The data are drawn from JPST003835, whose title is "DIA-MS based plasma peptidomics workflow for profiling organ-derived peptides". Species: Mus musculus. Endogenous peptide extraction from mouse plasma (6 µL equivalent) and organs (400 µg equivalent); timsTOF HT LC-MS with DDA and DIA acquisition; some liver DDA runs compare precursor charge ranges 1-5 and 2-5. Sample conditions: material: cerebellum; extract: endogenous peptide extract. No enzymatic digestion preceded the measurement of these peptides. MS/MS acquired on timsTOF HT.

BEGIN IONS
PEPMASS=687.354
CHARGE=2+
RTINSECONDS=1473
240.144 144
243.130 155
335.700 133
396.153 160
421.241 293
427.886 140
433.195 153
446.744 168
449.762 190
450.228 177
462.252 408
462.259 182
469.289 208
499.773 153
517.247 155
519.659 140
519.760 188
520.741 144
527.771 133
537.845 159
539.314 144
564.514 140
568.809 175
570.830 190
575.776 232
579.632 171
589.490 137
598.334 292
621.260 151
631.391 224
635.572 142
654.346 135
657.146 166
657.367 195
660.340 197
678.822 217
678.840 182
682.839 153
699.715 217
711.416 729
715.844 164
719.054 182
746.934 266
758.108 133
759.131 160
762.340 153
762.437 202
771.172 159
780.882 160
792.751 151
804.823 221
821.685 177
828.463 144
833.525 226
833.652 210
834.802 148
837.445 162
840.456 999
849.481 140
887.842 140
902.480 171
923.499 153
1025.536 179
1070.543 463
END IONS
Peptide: RQLAELETEDGL (0.99)
PTMs: none; Theoretical neutral mass: 1372.6834 Da; Explained intensity: 28%; Bonds covered: 6 of 11; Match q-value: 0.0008; Source protein: Myotubularin-related protein 9 (Mtmr9, Q9Z2D0); Position in protein: 534-545; Observed mass: 1372.693 Da; Order not fixed by the main ion series: R1-A4, D10-L12
Explained peaks: 433.20 [y4], 469.29 [b4], 598.33 [b5], 711.42 [b6], 840.46 [b7], 1070.54 [b9], 923.50 [b8-H2O], 462.25 [b8-H2O 2+], 678.84 [precursor-NH3 2+]